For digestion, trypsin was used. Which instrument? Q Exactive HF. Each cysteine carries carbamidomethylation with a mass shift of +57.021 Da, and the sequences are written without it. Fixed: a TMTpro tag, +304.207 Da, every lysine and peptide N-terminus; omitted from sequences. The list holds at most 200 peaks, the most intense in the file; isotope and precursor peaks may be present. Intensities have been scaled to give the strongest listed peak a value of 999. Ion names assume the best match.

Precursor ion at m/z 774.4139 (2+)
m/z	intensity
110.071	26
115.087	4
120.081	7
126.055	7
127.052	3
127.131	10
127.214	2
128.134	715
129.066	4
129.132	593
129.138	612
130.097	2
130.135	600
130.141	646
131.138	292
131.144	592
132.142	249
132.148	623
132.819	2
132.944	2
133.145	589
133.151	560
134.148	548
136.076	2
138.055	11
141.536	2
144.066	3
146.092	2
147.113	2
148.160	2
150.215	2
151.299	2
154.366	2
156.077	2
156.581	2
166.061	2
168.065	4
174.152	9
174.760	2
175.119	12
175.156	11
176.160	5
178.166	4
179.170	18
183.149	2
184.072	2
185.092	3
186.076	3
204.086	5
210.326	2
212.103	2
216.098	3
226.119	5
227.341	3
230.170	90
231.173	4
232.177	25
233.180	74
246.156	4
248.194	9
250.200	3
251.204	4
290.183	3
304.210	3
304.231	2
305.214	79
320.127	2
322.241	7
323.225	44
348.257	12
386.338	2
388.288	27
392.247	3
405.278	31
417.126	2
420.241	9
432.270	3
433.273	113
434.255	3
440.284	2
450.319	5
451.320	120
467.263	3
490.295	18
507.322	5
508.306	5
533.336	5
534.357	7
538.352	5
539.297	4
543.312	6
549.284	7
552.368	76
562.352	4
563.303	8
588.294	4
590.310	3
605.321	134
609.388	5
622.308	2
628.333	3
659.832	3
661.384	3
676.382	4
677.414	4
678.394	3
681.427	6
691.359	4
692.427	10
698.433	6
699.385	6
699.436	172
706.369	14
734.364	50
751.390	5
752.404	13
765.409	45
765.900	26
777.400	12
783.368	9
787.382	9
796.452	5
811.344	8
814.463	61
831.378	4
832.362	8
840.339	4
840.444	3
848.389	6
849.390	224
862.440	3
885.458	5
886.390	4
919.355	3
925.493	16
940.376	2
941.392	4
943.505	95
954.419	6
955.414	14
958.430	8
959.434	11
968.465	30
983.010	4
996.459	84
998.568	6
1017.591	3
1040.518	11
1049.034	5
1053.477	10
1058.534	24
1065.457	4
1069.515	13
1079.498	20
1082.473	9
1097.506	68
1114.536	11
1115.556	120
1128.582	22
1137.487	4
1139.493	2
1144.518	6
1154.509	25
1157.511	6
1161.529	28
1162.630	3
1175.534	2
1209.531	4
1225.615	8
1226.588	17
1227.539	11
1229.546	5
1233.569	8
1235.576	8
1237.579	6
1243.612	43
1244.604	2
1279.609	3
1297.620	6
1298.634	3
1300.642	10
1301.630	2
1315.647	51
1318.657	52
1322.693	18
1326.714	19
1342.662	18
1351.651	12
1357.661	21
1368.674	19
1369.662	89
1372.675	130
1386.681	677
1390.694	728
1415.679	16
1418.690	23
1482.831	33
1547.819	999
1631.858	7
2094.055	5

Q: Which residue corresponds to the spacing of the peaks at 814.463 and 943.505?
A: Observed 129.042, residue mass 129.043, matched to glutamate (E).

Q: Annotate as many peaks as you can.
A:
mz,ion
451.320,y1 +K
552.368,y2 +T
699.436,y3 +F
814.463,y4 +D
943.505,y5 +E
1058.534,y6 +D
1115.556,y7 +G
433.273,b1 +Q
490.295,b2 +G
605.321,b3 +D
734.364,b4 +E
849.390,b5 +D
996.459,b6 +F
1097.506,b7 +T
534.357,y2-H2O
681.427,y3-H2O
796.452,y4-H2O
925.493,y5-H2O
1040.518,y6-H2O
588.294,b3-NH3
831.378,b5-H2O
832.362,b5-NH3
1079.498,b7-H2O
405.278,a1
706.369,a4
968.465,a6
1069.515,a7
765.409,parent-H2O^2+
765.900,parent-NH3^2+
1547.819,parent
417.126,int. GDED
120.081,immonium F
305.214,tag ion
127.131,reporter ion
128.134,reporter ion
129.132,reporter ion
129.138,reporter ion
130.135,reporter ion
130.141,reporter ion
131.138,reporter ion
131.144,reporter ion
132.142,reporter ion
132.148,reporter ion
133.145,reporter ion
133.151,reporter ion
134.148,reporter ion

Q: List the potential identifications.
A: QGDEDFTK
Certainty: 99%

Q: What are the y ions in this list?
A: y1, y2, y3, y4, y5, y6 and y7.

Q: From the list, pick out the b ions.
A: b1, b2, b3, b4, b5, b6 and b7.